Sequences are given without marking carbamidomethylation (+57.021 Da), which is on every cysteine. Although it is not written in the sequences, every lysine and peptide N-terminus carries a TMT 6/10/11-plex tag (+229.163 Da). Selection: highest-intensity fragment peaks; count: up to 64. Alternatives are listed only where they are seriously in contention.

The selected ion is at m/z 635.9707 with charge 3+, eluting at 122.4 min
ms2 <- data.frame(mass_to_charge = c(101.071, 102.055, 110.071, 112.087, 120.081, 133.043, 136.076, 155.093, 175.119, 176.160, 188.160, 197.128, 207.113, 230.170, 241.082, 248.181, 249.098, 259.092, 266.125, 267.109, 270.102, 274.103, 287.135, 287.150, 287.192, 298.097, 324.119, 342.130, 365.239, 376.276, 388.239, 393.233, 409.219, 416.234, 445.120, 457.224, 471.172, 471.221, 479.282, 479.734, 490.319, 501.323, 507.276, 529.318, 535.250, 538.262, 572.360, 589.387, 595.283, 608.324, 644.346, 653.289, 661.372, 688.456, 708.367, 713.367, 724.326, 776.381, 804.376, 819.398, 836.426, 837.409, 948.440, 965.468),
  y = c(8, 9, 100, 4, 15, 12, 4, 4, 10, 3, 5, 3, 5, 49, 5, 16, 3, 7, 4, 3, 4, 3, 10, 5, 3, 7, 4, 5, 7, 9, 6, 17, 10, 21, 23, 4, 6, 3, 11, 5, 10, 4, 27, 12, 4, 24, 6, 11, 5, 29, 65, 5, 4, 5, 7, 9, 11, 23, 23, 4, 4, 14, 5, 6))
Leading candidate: GELDCHQLADSFRE
How sure: almost certain, 99%
Mass error: +0.7 ppm | Backbone bonds with an ion: 10 of 13 | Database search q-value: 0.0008 | Organism: Homo sapiens
What each peak is:
y4: 538.262
y5: 653.289
y6: 724.326
y7: 837.409
y8: 965.468
b1: 287.192
b2: 416.234
b3: 529.318
b4: 644.346
b5: 804.376
b6(2+): 471.221
b7(2+): 535.250
y2-NH3: 287.135
y7-H2O: 819.398
y8-NH3: 948.440
a2: 388.239
a3: 501.323
a5: 776.381
HQ internal: 266.125
CH-CO internal: 270.102
ADS internal: 274.103
CH internal: 298.097
imm(Q): 101.071
imm(E): 102.055
imm(H): 110.071
imm(R-NH3): 112.087
imm(F): 120.081
imm(C(cam)): 133.043
whole tag: 230.170

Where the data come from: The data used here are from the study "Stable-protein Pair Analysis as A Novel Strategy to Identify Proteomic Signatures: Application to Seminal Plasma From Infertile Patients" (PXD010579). Sample origin: Homo sapiens. The sample: material: seminal plasma. The proteins underwent trypsin digestion. Spectra were recorded on LTQ Orbitrap Velos using HCD fragmentation.